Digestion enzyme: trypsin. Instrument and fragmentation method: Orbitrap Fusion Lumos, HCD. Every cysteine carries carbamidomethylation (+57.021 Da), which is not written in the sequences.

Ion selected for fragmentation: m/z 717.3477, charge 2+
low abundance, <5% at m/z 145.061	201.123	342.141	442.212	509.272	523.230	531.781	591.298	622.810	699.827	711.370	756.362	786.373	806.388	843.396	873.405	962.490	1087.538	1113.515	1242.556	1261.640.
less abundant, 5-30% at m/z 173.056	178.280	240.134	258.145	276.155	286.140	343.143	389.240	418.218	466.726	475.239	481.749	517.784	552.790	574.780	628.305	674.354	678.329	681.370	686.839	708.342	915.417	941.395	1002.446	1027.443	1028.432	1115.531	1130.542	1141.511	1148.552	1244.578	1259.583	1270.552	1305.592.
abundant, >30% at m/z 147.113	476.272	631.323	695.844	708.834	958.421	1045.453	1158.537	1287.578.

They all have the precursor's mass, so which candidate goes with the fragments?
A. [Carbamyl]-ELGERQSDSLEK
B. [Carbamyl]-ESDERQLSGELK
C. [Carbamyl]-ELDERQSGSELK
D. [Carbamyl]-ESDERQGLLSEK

A, sequence [Carbamyl]-ELGERQSDSLEK. A count of matched b and y ions gives 23 for A, 8 for B, 13 for C and 9 for D.

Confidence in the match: 90%
Marked peaks: 147.113 [y1]; 276.155 [y2]; 389.240 [y3]; 476.272 [y4]; 591.298 [y5]; 678.329 [y6]; 806.388 [y7]; 962.490 [y8]; 481.749 [y8 2+]; 1148.552 [y10]; 574.780 [y10 2+]; 1261.640 [y11]; 631.323 [y11 2+]; 173.056 [b1]; 286.140 [b2]; 628.305 [b5]; 756.362 [b6]; 843.396 [b7]; 958.421 [b8]; 1045.453 [b9]; 523.230 [b9 2+]; 1158.537 [b10]; 1287.578 [b11]; 1130.542 [y10-H2O]; 622.810 [y11-NH3 2+]; 941.395 [b8-NH3]; 1027.443 [b9-H2O]; 1028.432 [b9-NH3]; 1141.511 [b10-NH3]; 1270.552 [b11-NH3]; 145.061 [a1]; 258.145 [a2]; 1259.583 [a11]; 708.342 [precursor-H2O 2+]; 708.834 [precursor-NH3 2+]; 201.123 [internal SL]